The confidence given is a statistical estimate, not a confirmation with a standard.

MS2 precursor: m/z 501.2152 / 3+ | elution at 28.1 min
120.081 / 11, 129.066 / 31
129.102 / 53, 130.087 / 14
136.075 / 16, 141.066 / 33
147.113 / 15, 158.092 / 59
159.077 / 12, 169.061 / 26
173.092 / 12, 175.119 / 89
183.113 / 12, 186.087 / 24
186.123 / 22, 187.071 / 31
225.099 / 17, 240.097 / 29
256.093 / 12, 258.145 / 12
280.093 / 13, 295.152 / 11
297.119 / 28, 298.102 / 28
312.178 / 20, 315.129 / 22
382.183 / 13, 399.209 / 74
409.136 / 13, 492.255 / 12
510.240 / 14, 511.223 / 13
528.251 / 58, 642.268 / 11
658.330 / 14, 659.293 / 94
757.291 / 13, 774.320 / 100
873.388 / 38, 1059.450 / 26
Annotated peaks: y1 +R (175.119), y2 +H (312.178), y3 +S (399.209), y4 +E (528.251), y5 +M (659.293), y6 +D (774.320), y7 +V (873.388), y9 +GE (1059.450), b2 +NA (186.087), b3 +E (315.129), y2-NH3 (295.152), y3-NH3 (382.183), y4-H2O (510.240), y4-NH3 (511.223), y5-NH3 (642.268), y6-NH3 (757.291), b2-NH3 (169.061), b3-H2O (297.119), b3-NH3 (298.102), a2 (158.092), internal GE-CO (159.077), internal GE (187.071), internal SH (225.099)
Leading candidate: NAEQGEVDMESHR
Confidence: 0.99
Chemical formula: C58H92N20O25S
Calculated monoisotopic mass: 1500.6263 Da
Explained intensity: 72%
Backbone bonds with an ion: 10 of 12
From protein: CD99 antigen (CD99, P14209)
Taxon: Homo sapiens
Order taken from the database: N1-A2, G5-E6

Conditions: Sample origin: Homo sapiens. The sample: strain: primary fibroblasts; material: cell pellet; genotype: wild type; time: 0 days of labeling; growth state: confluent quiescent. The fragmentation method was HCD.